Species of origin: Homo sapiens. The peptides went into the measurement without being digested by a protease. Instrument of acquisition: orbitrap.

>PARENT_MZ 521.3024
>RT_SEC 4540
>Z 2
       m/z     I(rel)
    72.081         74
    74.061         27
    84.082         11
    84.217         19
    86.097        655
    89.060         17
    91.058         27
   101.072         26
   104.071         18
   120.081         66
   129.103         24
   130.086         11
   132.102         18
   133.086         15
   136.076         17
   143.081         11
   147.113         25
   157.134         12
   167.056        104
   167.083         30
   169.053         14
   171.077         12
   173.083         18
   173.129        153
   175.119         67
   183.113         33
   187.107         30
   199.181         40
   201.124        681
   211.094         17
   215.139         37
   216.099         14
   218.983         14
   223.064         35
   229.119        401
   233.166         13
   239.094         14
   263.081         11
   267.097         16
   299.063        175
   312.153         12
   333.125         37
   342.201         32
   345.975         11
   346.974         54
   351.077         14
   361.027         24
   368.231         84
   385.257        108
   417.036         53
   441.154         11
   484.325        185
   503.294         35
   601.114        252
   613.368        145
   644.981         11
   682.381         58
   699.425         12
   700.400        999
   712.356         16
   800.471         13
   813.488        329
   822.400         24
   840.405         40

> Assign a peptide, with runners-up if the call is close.
#1 DLISEVPLR, 99%

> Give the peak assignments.
72.081 imm(V)
86.097 imm(L/I)
175.119 y1
201.124 a2
229.119 b2
342.201 b3
368.231 y3-NH3
385.257 y3
484.325 y4
613.368 y5
700.400 y6
813.488 y7

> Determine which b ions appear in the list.
b2 and b3.

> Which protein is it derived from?
DNA polymerase theta (POLQ, O75417), residues 727 to 735.

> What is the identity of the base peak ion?
The peak at m/z 700.400 is y6: the last 6 residues (SEVPLR), charge 1+.